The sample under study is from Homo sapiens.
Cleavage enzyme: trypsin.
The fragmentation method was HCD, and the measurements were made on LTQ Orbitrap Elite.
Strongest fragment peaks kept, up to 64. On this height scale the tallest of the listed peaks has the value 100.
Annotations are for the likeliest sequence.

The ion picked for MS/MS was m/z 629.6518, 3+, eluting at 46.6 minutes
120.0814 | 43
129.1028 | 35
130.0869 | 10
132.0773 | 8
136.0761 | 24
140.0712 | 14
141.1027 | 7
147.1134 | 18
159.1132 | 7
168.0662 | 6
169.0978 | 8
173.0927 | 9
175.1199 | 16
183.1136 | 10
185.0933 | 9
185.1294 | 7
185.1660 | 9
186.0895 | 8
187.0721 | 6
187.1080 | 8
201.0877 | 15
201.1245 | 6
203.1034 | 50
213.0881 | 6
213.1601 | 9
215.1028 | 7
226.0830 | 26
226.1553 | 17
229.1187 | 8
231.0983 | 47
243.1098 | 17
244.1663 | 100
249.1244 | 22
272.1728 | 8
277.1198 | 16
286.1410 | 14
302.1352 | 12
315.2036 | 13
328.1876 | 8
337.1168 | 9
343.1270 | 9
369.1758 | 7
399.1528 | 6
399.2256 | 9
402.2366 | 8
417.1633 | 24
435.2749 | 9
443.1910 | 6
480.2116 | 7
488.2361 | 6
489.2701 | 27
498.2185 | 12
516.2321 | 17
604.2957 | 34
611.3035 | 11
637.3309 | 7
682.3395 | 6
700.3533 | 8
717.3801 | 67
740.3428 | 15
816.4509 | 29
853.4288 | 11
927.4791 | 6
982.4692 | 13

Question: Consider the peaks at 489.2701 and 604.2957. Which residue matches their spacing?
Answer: The spacing comes out at 115.0256. That corresponds to aspartate (D), residue mass 115.0269.

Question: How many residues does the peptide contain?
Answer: A total of 18 residues.

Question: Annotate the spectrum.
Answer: 147.1134 y1; 244.1663 y2; 315.2036 y3; 402.2366 y4; 489.2701 y5; 604.2957 y6; 717.3801 y7; 816.4509 y8; 231.0983 b2; 302.1352 b3; 417.1633 b4; 516.2321 b5; 700.3533 b7; 129.1028 y1-H2O; 130.0869 y1-NH3; 226.1553 y2-H2O; 927.4791 y9-NH3; 213.0881 b2-H2O; 399.1528 b4-H2O; 498.2185 b5-H2O; 611.3035 b6-H2O; 682.3395 b7-H2O; 203.1034 a2; 488.2361 a5; 141.1027 internal AP-CO; 169.0978 internal AP; 173.0927 internal EA-CO; 185.1294 internal LA; 185.1660 internal VL-CO; 187.0721 internal AD; 187.1080 internal DV-CO; 201.0877 internal EA; 201.1245 internal LD-CO; 213.1601 internal VL; 215.1028 internal DV; 229.1187 internal LD; 243.1098 internal NQ; 286.1410 internal ADV; 328.1876 internal DVL; 399.2256 internal ADVL; 443.1910 internal AENQ

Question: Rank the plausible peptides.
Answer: TEADVLAENQVLDSSAPK (prob. 0.99)

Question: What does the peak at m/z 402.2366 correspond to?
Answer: The peak at m/z 402.2366 belongs to y4, i.e. the last 4 residues (SAPK), charge 1+.